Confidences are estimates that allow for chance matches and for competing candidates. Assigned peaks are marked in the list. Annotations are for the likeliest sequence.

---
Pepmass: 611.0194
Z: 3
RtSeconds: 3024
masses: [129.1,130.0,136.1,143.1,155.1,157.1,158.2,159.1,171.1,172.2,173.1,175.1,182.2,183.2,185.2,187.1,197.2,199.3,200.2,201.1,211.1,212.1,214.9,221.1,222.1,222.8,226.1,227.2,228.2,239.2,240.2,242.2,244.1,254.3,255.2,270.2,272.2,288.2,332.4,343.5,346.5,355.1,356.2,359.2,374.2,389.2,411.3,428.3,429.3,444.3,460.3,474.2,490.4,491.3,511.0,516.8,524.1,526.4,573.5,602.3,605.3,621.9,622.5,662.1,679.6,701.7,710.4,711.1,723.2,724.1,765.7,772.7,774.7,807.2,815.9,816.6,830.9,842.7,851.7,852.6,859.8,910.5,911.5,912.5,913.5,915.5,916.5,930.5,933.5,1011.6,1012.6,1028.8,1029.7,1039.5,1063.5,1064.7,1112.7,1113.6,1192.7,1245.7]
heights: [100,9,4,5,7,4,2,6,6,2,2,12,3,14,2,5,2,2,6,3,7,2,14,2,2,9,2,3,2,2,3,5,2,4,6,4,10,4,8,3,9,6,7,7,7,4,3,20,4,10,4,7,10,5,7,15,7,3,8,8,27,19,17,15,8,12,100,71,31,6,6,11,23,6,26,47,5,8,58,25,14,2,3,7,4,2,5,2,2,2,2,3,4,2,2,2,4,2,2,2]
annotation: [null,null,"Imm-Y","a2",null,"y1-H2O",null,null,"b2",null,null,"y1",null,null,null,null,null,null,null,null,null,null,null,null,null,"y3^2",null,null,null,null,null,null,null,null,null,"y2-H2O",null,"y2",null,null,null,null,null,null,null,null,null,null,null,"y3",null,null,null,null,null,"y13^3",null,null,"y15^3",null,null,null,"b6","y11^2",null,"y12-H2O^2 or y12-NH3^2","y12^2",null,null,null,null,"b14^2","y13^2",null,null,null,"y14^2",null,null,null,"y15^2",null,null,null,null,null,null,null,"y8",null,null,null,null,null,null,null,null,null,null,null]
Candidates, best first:
1) LGIKPLYLSETGDRIR, very strong, 99%
Formula: C82H139N23O24
Theoretical neutral mass: 1830.0363 Da
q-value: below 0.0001
Protein's organism: Mycolicibacterium smegmatis
Observed mass: 1830.036 Da
Order not fixed by the main ion series: Y7-L8, S9-D13

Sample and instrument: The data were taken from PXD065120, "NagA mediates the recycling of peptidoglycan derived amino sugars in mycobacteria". This one is from Mycolicibacterium smegmatis. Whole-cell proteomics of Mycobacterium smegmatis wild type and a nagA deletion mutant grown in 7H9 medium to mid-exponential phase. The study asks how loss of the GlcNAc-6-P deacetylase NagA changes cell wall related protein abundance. Recorded for this sample: material: whole cells; medium: Middlebrook 7H9; time: mid-exponential phase (OD600 0.8); genotype: wild type. Proteins were cut into peptides with trypsin. The mass spectrometer used for acquisition was Orbitrap Fusion. Fragment masses are of low resolution, good to about 0.5 m/z.